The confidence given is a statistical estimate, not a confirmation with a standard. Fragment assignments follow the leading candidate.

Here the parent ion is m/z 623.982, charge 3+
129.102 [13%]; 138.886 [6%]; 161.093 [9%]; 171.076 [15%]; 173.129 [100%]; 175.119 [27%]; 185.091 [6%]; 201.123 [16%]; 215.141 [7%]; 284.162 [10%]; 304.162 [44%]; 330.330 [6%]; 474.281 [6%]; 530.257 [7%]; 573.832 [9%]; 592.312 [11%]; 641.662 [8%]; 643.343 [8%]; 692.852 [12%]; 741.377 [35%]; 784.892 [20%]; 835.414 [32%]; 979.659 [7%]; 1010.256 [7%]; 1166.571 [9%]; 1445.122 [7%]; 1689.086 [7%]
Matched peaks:
y1	175.119
y2	304.162
y4	530.257
y5	643.343
y10++	592.312
y12++	692.852
y13++	741.377
y14++	784.892
y15++	835.414
b2	201.123
y10-NH3	1166.571
b3-H2O	284.162
a2	173.129
int SP	185.091
int LT	215.141
Possible identities:
* SLTSPSNPGTRELPEER [confident]
Modifications: none; Formula: C77H128N24O30; Calculated mass: 1868.9228 Da; Protein: Adipocyte enhancer-binding protein 1 (Aebp1, A2RUV9); Residues: 179-195; Measured neutral mass: 1868.924 Da; Order not fixed by the main ion series: S1-L2, S6-N7, P8-E12, P14-E15

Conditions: The origin of the sample is Rattus rattus. Sample conditions: material: limb bone; extract: acid-insoluble guanidine hydrochloride extract. The proteins were cleaved with trypsin. The measurements were made on Q Exactive HF.